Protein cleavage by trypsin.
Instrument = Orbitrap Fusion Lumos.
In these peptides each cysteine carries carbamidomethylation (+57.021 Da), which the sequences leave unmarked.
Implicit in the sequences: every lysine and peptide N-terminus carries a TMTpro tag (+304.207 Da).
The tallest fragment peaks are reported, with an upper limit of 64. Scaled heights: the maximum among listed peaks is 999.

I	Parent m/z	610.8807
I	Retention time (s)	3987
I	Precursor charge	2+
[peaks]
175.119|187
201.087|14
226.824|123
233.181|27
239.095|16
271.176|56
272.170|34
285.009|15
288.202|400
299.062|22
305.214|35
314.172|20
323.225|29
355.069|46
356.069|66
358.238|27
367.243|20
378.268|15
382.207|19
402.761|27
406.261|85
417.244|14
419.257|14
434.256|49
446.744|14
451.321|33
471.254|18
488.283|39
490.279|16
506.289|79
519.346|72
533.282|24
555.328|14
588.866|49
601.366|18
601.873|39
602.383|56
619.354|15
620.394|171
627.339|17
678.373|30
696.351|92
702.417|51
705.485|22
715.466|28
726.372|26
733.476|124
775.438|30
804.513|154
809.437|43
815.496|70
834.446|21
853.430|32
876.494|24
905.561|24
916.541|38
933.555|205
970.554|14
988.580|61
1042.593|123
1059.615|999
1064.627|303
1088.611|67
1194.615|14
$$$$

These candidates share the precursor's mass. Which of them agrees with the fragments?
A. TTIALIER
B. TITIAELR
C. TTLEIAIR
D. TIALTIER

B

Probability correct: 99%
Identified fragments:
175.12	y1
271.18	y2-NH3
288.20	y2
305.21	tag ion
314.17	int. IAE
378.27	a1
406.26	b1
417.24	y3
471.25	y4-NH3
488.28	y4
519.35	b2
601.37	y5
601.87	precursor-H2O²⁺
602.38	b3-H2O
620.39	b3
702.42	y6
705.49	a4
715.47	b4-H2O
733.48	b4
804.51	b5
815.50	y7
905.56	a6
933.56	b6